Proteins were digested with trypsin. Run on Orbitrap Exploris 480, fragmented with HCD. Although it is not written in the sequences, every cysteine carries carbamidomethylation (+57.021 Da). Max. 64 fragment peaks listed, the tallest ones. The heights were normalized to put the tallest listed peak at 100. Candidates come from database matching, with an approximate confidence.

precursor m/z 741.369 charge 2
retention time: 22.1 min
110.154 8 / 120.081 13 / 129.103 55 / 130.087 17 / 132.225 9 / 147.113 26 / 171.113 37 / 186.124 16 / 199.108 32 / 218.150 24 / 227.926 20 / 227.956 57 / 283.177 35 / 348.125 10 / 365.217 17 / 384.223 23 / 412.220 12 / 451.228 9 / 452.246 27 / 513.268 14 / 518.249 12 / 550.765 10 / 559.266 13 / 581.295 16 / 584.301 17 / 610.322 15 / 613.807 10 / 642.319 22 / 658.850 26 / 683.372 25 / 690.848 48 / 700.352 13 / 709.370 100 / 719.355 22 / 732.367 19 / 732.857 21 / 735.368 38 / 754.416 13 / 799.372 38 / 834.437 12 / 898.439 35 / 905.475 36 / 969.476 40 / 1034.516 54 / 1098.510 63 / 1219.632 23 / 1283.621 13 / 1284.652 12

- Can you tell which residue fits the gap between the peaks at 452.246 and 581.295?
  Between the peaks lies a gap of 129.049, matching glutamate (E), for which the residue mass is 129.043.

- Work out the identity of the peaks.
  147.113	y1 +K
218.150	y2 +A
365.217	y3 +F
452.246	y4 +S
581.295	y5 +E
799.372	y7 +AM(ox)
898.439	y8 +V
969.476	y9 +A
1098.510	y10 +E
613.807	y11++ +K
1283.621	y12 +G
642.319	y12++
690.848	y13++ +P
199.108	b2 +TP
384.223	b4 +GK
513.268	b5 +E
584.301	b6 +A
683.372	b7 +V
754.416	b8 +A
451.228	b9++ +M(ox)
559.266	b11++ +ES
129.103	y1-H2O
130.087	y1-NH3
735.368	y7-CH4SO
834.437	y8-CH4SO
905.475	y9-CH4SO
1034.516	y10-CH4SO
1219.632	y12-CH4SO
610.322	y12-CH4SO++
658.850	y13-CH4SO++
171.113	a2
709.370	prec-CH4SO++
732.367	prec-H2O++
732.857	prec-NH3++
186.124	internal GK
283.177	internal PGK
348.125	internal AM(ox)E
412.220	internal PGKE
120.081	immonium F

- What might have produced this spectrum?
  TPGKEAVAM(ox)ESFAK
P(correct): 0.99
Alternatives: n/a

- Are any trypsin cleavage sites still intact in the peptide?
  Yes: after K4 (1 in all).